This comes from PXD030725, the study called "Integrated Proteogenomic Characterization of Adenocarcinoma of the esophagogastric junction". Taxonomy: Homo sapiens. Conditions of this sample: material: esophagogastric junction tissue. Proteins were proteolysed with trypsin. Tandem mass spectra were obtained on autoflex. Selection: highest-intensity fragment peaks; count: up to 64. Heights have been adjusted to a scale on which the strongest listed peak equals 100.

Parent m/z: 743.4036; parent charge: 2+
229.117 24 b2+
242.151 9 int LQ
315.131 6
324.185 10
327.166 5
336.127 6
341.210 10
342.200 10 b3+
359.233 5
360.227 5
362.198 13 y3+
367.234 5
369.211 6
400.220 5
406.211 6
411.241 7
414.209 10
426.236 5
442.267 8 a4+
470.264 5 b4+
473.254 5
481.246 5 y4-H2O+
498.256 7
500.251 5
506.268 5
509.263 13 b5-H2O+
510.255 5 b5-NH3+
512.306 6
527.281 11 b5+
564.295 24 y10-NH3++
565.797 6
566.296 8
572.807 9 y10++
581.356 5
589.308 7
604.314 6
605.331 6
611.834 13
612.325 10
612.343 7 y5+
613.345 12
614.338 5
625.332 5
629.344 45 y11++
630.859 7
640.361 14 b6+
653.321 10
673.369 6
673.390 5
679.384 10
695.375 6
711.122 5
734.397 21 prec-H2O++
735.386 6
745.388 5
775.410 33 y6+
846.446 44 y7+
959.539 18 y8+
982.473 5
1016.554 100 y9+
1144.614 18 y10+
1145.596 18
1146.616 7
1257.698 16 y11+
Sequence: EVLQGLAYLHSQK
Assignment confidence: 99%
Alternative assignments: none in contention
Molecular formula: C67H108N18O20; Calculated mass: 1484.7987 Da; Precursor error: -4.1 ppm; Share of listed intensity explained: 61%; Backbone bonds with an ion: 8 of 12; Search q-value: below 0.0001; Source protein: Mitogen-activated protein kinase kinase kinase kinase 1 (MAP4K1, Q92918); Residues: 120-132; Order taken from the database: E1-V2, L9-H10, S11-K13